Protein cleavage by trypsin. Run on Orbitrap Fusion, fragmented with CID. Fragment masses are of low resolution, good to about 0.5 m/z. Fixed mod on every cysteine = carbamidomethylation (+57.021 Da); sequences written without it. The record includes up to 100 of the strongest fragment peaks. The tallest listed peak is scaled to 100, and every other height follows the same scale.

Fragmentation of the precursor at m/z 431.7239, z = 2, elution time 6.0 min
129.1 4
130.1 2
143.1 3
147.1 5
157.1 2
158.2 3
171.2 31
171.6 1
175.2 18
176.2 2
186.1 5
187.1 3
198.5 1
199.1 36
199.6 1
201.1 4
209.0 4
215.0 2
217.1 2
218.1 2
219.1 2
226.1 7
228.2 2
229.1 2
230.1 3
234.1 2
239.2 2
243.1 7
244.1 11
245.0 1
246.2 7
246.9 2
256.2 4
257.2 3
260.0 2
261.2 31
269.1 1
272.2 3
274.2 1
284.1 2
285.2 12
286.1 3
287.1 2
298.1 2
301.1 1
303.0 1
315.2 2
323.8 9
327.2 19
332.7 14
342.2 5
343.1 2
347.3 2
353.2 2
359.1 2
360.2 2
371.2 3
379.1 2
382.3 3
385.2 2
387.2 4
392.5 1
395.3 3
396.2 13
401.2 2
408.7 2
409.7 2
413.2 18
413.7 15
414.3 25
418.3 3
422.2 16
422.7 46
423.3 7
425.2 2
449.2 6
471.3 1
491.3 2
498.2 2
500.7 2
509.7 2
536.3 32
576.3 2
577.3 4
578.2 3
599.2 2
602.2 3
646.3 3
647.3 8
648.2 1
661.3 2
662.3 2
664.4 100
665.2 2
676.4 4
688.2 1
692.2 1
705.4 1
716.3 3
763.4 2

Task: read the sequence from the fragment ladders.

The neutral mass is 861.433 Da for the 2+ precursor at m/z 431.7239.

y series from the C-terminal end, starting value H2O + H+ (19.018):
y1 147.1: +128.1 = K/Q
y2 261.2: +114.1 = N
y4 449.2: +188.0 = tentatively G + M, or S + T, order unknown
y5 536.3: +87.1 = S
y6 664.4: +128.1 = K/Q
y7 763.4: +99.0 = V
The last y ion falls 99.0 short of MH+, which corresponds to V

b series, reading in from the N-terminus, initial value a proton (1.007):
b2 199.1: +198.1 = tentatively P + T, or V + V, order unknown
b3 327.2: +128.1 = K/Q
b4 414.3: +87.1 = S
b6 602.2: +187.9 = tentatively G + M, or S + T, order unknown
b7 716.3: +114.1 = N
Remainder from the last b ion to MH+ minus water: 128.1 = K/Q

The steps fix VV(K/Q)S{187.9}N(K/Q), where a mass stands for residues that they leave open.

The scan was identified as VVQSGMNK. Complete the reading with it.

187.9: GM, 188.062 by calculation
Calculated mass 861.438 Da; observed 861.433 Da.

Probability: 99%
Fragment ions: [(129.1, "y1-H2O+"), (147.1, "y1+"), (171.2, "a2+"), (199.1, "b2+"), (243.1, "y2-H2O+"), (244.1, "y2-NH3+"), (261.2, "y2+"), (323.8, "y6-H2O++"), (327.2, "b3+"), (332.7, "y6++"), (396.2, "b4-H2O+"), (414.3, "b4+"), (422.7, "parent-H2O++"), (449.2, "y4+"), (536.3, "y5+"), (602.2, "b6+"), (646.3, "y6-H2O+"), (647.3, "y6-NH3+"), (648.2, "y6-NH3+ isotope"), (664.4, "y6+"), (665.2, "y6+ isotope"), (716.3, "b7+"), (763.4, "y7+")]